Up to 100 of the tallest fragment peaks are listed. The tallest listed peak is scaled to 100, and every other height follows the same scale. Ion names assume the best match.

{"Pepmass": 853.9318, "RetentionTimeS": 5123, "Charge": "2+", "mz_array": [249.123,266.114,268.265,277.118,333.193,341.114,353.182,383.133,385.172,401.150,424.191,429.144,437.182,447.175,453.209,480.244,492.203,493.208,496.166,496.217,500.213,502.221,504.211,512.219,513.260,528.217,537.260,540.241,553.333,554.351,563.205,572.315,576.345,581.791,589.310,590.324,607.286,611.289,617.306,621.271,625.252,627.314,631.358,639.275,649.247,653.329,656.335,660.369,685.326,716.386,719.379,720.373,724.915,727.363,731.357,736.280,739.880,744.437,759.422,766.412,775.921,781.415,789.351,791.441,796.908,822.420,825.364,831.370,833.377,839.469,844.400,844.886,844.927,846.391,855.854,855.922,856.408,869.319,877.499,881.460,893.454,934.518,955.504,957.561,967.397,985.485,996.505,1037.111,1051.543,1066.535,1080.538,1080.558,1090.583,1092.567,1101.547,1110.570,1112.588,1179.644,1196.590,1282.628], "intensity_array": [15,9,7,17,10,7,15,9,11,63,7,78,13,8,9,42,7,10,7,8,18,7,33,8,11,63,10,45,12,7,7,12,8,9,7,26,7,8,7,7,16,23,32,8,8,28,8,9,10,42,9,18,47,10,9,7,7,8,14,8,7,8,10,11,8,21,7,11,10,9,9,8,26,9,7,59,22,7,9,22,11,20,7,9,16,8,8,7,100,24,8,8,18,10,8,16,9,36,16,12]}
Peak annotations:
401.150 a4
429.144 b4
480.244 y4
528.217 b5
590.324 y10²⁺
627.314 y5
639.275 b6-NH3
719.379 int. PDIVFF
724.915 y13²⁺
839.469 y7
844.927 prec-H2O²⁺
1051.543 y9
1080.538 b10
1179.644 y10
Peptide call: C(+39.99)DGIVKPDIVFFGEK, 75% / another sequence or form, 25%
Precursor neutral mass: 1705.849 Da

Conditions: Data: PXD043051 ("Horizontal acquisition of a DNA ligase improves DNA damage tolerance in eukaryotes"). In terms of species, the sample is from Adineta vaga. Conditions of this sample: material: whole animal soluble protein extract. The protease used was trypsin. Instrument used: timsTOF Pro.